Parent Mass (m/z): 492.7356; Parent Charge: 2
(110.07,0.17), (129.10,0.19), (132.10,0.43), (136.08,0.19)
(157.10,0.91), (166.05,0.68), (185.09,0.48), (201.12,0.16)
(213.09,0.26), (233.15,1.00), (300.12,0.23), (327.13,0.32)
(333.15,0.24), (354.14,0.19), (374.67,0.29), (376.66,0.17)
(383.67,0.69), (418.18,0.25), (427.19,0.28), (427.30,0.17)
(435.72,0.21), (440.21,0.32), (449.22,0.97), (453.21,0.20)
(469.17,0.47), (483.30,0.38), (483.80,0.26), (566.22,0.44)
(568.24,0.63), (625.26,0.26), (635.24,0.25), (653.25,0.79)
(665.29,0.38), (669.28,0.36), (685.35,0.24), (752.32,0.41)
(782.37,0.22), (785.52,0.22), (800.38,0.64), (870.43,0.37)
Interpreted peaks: 110.07 Imm-H, 132.10 y1, 157.10 a2, 185.09 b2, 201.12 VT internal, 213.09 PD internal, 233.15 y2, 300.12 b3, 327.13 b6(2+), 354.14 SEH internal, 376.66 b7(2+), 418.18 b8-H2O(2+), 427.19 b8(2+), 440.21 y8-H2O(2+), 449.22 y8(2+), 453.21 SEHV internal, 469.17 DSEH internal, 566.22 PDSEH internal, 625.26 a6, 635.24 b6-H2O, 653.25 b6, 665.29 PDSEHV internal, 685.35 y6, 752.32 b7, 782.37 y7-H2O, 800.38 y7
Peptide candidates:
1) SPDSEHVTL: secure
Monoisotopic mass: 983.4560 Da; Mass error: +0.7 ppm; Explained intensity: 68%; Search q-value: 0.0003; From protein: A-kinase anchor protein 9 (AKAP9, Q99996); Position in protein: 3690-3698; Observed mass: 983.457 Da; Residues the ladder does not order: S4-H6

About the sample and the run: The sample derives from Homo sapiens. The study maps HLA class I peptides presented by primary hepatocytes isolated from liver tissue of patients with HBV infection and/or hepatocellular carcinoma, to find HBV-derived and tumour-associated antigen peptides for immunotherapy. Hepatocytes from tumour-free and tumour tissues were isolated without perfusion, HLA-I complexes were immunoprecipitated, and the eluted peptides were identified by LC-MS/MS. The workflow contained no protease digestion step. These are HCD spectra acquired on Orbitrap Fusion Lumos.